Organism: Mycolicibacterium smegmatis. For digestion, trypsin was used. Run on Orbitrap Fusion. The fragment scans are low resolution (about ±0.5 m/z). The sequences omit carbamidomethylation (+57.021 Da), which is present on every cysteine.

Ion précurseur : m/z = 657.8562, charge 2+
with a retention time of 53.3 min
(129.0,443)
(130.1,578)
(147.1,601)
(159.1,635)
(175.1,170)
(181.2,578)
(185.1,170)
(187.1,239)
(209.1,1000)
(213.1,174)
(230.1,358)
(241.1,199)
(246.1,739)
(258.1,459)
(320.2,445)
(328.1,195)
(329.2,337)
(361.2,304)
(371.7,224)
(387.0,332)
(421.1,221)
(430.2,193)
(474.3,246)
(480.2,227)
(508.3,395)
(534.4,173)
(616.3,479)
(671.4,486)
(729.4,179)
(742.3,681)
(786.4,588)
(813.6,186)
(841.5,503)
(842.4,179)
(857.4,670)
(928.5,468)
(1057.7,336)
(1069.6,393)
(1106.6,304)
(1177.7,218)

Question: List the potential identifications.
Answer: HAEGIYAVIDVK
Match confidence: almost certain

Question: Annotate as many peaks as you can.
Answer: 129.0: y1-H2O, 147.1: y1, 181.2: a2, 209.1: b2, 246.1: y2, 320.2: b3-H2O, 361.2: y3, 371.7: b7++, 474.3: y4, 480.2: a5, 508.3: b5, 671.4: b6, 742.3: b7, 841.5: b8, 842.4: b8 isotope, 1069.6: b10, 1106.6: y10, 1177.7: y11

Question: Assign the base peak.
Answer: The peak at m/z 209.1 is b2: the first 2 residues (HA), charge 1+.

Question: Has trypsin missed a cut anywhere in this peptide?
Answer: Zero missed sites.

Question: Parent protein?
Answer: Small ribosomal subunit protein bS6 (rpsF, A0R7F9), residues 49 to 60.